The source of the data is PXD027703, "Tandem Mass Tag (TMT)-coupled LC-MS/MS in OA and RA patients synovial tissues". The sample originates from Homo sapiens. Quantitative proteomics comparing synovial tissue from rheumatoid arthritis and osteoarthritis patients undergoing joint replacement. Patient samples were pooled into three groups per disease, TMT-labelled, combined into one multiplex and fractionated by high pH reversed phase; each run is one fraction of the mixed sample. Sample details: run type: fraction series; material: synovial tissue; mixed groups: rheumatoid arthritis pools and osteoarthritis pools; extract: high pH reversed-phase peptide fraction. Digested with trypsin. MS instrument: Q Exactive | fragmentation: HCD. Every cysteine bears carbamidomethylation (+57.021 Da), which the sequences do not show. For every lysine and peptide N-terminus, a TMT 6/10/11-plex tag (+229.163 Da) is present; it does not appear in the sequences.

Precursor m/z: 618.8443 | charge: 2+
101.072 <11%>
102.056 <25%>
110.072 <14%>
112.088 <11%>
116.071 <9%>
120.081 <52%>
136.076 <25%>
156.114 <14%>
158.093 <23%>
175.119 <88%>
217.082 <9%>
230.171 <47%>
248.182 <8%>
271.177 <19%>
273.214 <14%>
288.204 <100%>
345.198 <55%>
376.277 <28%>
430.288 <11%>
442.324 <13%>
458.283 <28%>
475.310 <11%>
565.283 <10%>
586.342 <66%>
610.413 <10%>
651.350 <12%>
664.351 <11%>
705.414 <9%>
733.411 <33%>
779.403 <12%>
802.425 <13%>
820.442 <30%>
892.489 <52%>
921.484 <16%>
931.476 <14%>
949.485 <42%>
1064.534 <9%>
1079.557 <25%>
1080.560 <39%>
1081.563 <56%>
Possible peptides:
#1 DLQFSEIR: 99%
Mods: only the fixed ones
Precursor mass error: +2.2 ppm
Precursor neutral mass: 1235.674 Da
Peak annotations: 175.119 (y(1) +R); 288.204 (y(2) +I); 651.350 (y(5) +FSE); 779.403 (y(6) +Q); 892.489 (y(7) +L); 345.198 (b(1) +D); 458.283 (b(2) +L); 586.342 (b(3) +Q); 733.411 (b(4) +F); 820.442 (b(5) +S); 949.485 (b(6) +E); 158.093 (y(1)-NH3); 271.177 (y(2)-NH3); 802.425 (b(5)-H2O); 931.476 (b(6)-H2O); 430.288 (a(2)); 705.414 (a(4)); 921.484 (a(6)); 217.082 (internal SE); 101.072 (Q immonium); 102.056 (E immonium); 112.088 (R-NH3 immonium); 120.081 (F immonium); 230.171 (intact tag)